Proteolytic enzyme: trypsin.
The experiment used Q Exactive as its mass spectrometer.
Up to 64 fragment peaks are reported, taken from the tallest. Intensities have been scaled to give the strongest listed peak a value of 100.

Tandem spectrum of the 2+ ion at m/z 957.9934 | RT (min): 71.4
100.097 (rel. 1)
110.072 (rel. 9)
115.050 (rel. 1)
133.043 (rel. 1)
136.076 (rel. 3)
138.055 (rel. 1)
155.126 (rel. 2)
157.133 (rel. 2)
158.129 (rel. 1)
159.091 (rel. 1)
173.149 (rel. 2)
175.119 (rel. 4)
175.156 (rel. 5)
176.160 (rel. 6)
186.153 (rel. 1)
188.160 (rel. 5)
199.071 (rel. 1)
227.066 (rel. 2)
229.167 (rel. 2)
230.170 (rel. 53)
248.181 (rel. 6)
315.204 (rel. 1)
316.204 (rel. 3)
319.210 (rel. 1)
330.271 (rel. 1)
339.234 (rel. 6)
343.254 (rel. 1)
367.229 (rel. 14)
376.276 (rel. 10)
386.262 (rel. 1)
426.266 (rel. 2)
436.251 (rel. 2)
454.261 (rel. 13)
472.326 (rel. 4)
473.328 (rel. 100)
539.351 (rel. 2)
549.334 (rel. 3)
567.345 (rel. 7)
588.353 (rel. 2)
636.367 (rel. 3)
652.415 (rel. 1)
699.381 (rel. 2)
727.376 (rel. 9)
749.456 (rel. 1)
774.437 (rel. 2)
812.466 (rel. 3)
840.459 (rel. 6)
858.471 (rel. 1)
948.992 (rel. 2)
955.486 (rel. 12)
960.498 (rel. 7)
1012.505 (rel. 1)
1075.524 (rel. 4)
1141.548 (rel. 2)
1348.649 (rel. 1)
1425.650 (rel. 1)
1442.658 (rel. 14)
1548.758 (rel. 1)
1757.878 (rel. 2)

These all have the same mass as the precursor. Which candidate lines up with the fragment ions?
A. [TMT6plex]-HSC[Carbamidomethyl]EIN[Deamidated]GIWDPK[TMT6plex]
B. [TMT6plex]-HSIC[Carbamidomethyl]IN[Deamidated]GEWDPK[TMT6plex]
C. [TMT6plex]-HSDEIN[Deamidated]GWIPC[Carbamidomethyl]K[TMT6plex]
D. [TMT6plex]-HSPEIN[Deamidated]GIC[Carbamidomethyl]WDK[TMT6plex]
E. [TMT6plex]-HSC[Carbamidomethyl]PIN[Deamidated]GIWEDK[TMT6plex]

Choose B, [TMT6plex]-HSIC[Carbamidomethyl]IN[Deamidated]GEWDPK[TMT6plex].

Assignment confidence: firm
Fragment matches: 376.276 (y1) | 473.328 (y2) | 588.353 (y3) | 774.437 (y4) | 960.498 (y6) | 1075.524 (y7) | 1348.649 (y9) | 1548.758 (y11) | 367.229 (b1) | 454.261 (b2) | 567.345 (b3) | 727.376 (b4) | 840.459 (b5) | 955.486 (b6) | 1012.505 (b7) | 1141.548 (b8) | 1442.658 (b10) | 436.251 (b2-H2O) | 549.334 (b3-H2O) | 339.234 (a1) | 426.266 (a2) | 539.351 (a3) | 699.381 (a4) | 812.466 (a5) | 948.992 (p-H2O++) | 110.072 (immonium H) | 133.043 (immonium C(cam)) | 159.091 (immonium W) | 230.170 (tag ion)